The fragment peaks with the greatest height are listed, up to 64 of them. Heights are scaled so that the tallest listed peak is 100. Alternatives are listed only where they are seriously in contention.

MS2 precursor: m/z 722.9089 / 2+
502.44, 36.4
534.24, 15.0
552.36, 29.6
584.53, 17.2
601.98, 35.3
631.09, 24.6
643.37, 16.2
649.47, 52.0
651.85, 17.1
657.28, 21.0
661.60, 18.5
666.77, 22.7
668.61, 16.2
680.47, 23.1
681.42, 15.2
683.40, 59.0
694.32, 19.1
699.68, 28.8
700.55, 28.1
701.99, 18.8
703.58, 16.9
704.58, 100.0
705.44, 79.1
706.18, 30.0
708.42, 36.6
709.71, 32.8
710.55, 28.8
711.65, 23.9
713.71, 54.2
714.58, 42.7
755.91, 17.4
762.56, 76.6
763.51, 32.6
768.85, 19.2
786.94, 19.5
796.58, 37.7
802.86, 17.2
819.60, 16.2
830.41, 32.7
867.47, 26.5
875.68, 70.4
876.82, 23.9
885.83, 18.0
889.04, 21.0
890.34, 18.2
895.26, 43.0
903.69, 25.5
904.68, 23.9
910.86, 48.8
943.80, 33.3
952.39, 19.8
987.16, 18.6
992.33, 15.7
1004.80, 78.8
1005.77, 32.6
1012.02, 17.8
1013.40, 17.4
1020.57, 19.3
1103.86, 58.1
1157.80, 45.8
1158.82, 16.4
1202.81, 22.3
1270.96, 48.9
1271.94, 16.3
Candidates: {"EIVVELIM[Oxidation]DVLR": "99%"}
Modified residues: oxidation on M8 | Molecular formula: C64H113N15O20S | Calculated mass: 1443.8007 Da | Backbone bonds with an ion: 9 of 11 | Stretches of unproven order: E1-I2, D9-V10
Assignments:
502.44	y4
552.36	b5-H2O or y9++
601.98	y10++
649.47	y5
683.40	b6
762.56	y6
763.51	y6 13C
796.58	b7
875.68	y7
876.82	y7 13C
943.80	b8
1004.80	y8
1005.77	y8 13C
1103.86	y9
1157.80	b10
1158.82	b10 13C
1202.81	y10
1270.96	b11
1271.94	b11 13C

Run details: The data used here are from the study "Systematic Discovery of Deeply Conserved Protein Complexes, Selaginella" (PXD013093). The analysed material came from Selaginella moellendorffii. Recorded for this sample: run type: fraction series; material: green tissue; extract: native protein extract, size exclusion chromatography; fraction: SEC fraction 12. Proteolysis was carried out with trypsin. Instrument = Orbitrap Fusion Lumos. Fragment masses are of low resolution, good to about 0.5 m/z.